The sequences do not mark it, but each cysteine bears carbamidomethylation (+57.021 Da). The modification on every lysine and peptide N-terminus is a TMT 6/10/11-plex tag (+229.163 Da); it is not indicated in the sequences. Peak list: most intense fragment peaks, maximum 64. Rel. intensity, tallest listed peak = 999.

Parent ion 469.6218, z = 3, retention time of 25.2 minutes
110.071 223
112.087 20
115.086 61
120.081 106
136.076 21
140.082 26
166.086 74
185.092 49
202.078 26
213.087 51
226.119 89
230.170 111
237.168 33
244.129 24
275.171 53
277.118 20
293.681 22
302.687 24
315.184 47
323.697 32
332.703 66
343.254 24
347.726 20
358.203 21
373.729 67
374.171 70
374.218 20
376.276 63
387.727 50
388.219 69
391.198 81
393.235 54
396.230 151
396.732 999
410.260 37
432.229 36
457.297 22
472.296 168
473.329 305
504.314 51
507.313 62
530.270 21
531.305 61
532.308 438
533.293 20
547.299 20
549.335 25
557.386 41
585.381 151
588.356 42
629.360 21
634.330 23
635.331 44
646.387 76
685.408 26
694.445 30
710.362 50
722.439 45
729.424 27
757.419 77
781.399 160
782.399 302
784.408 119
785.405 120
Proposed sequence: LEIHPDPK [probable, 90%]
Mods: only the fixed ones
Molecular formula: C59[13C]8H109N13[15N]2O17
Observed mass: 1405.844 Da
Identified fragments: 376.276 is y1; 473.329 is y2; 237.168 is y2^2; 588.356 is y3; 685.408 is y4; 343.254 is b1; 472.296 is b2; 585.381 is b3; 722.439 is b4; 557.386 is a3; 694.445 is a4; 110.071 is H immonium; 230.170 is intact tag

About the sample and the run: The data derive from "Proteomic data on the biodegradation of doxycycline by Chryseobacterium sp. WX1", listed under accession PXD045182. The sample material stems from Chryseobacterium sp. P567. Sample details: strain: WX1; material: cells; time: 24 h; medium: doxycycline degradation medium. For digestion, trypsin was used. The instrument was Orbitrap Exploris 480, and the fragmentation method was HCD.